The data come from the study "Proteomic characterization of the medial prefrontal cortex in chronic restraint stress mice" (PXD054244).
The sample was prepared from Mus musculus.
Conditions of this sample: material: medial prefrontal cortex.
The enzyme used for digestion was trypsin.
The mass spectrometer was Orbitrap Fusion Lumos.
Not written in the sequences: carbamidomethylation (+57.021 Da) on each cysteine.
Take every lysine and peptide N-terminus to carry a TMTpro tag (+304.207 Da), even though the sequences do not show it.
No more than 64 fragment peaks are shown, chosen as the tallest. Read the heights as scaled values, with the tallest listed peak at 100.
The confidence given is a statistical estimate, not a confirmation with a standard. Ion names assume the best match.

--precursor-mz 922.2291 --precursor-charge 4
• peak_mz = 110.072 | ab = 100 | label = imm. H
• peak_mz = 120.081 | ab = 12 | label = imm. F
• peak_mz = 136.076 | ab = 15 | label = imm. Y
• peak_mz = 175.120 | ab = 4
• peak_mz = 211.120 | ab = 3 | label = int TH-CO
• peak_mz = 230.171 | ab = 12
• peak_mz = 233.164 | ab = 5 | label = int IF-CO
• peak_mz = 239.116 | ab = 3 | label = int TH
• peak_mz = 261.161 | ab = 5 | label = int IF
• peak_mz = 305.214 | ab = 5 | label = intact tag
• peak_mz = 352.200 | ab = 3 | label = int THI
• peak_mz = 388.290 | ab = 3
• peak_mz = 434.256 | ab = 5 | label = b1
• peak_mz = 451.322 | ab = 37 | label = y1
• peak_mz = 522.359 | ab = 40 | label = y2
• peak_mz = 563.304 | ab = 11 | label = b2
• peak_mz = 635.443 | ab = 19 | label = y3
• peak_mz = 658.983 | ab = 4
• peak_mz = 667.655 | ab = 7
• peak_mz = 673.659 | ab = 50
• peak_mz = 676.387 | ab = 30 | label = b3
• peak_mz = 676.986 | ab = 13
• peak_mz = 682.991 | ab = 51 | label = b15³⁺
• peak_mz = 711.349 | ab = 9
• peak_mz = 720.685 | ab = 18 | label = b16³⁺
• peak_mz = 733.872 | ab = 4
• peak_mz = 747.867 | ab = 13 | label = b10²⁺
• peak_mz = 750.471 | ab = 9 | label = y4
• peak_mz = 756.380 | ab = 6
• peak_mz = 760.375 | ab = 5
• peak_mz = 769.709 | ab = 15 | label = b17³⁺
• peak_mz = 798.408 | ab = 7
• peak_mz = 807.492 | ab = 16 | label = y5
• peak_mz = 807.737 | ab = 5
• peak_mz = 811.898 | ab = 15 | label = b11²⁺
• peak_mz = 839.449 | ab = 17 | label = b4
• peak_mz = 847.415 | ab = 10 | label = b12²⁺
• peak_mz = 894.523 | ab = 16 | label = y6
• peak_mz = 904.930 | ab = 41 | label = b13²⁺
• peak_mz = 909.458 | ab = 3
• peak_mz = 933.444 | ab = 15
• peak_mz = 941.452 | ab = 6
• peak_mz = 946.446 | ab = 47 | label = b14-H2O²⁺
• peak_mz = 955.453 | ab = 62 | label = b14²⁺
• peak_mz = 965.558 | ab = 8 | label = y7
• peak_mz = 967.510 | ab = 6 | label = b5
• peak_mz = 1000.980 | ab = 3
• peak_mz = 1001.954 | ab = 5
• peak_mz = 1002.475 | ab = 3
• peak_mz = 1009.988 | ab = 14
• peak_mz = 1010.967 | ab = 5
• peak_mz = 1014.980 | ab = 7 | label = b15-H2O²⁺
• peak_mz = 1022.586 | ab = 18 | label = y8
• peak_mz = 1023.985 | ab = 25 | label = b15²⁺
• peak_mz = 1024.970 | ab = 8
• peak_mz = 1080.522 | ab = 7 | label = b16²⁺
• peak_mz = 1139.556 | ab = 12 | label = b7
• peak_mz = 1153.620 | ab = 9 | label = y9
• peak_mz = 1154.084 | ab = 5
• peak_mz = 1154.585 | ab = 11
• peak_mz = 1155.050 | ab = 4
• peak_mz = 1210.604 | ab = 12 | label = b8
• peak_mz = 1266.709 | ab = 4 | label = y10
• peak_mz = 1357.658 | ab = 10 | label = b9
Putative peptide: EELYQGDAFHQADTHIFIIMGASGDLAK
Confidence: 99%
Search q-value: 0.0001
Observed mass: 3684.887 Da
Order taken from the database: G6-D7